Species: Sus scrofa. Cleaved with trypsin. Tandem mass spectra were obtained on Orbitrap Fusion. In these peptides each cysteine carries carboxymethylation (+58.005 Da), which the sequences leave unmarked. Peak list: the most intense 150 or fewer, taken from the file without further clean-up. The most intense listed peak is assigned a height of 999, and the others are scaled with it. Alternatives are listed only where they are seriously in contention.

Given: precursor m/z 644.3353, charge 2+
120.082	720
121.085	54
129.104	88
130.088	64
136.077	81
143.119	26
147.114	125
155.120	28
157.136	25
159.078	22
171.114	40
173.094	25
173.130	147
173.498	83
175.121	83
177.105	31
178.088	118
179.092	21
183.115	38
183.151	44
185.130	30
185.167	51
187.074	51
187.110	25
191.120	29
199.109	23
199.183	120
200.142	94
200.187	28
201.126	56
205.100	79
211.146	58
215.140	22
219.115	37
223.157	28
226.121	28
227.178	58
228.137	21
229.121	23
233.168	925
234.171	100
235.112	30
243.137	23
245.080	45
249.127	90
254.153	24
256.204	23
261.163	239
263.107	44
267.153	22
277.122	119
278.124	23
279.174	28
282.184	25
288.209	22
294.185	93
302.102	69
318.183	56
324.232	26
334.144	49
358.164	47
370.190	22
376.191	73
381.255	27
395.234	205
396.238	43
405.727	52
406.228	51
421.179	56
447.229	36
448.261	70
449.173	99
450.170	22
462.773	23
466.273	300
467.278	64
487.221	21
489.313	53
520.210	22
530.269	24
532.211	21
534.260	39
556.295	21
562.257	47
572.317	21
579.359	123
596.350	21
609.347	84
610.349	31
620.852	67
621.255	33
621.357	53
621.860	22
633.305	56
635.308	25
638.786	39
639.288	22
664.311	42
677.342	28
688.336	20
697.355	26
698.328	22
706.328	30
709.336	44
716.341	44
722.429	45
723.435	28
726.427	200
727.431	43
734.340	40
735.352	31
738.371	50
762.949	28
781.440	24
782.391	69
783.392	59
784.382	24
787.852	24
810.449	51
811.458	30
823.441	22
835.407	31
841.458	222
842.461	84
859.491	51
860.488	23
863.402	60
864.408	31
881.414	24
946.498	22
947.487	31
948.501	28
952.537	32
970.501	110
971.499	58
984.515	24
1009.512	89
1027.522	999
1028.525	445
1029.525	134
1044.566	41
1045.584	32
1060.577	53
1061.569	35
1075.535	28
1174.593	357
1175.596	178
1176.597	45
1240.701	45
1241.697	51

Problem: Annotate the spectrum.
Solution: 147.114 y1, 294.185 y2, 395.234 y3, 466.273 y4, 579.359 y5, 726.427 y6, 841.458 y7, 970.501 y8, 1027.522 y9, 1174.593 y10, 261.163 b2, 318.183 b3, 447.229 b4, 562.257 b5, 129.104 y1-H2O, 130.088 y1-NH3, 448.261 y4-H2O, 823.441 y7-H2O, 1009.512 y9-H2O, 233.168 a2, 534.260 a5, 157.136 int(IA-CO), 159.078 int(GE-CO), 173.094 int(AT), 177.105 int(FG-CO), 185.130 int(IA), 187.074 int(GE), 205.100 int(FG), 235.112 int(DF-CO), 245.080 int(ED), 249.127 int(TF), 263.107 int(DF), 302.102 int(GED), 334.144 int(FGE), 376.191 int(DFI), 449.173 int(FGED), 120.082 immonium F, 121.085 immonium F M+1, 234.171 a2 M+1, 396.238 y3 M+1, 467.278 y4 M+1, 727.431 y6 M+1, 842.461 y7 M+1, 971.499 y8 M+1, 1028.525 y9 M+1, 1029.525 y9 M+2, 1175.596 y10 M+1, 1176.597 y10 M+2

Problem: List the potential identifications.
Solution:
1) IFGEDFIATFK: 99%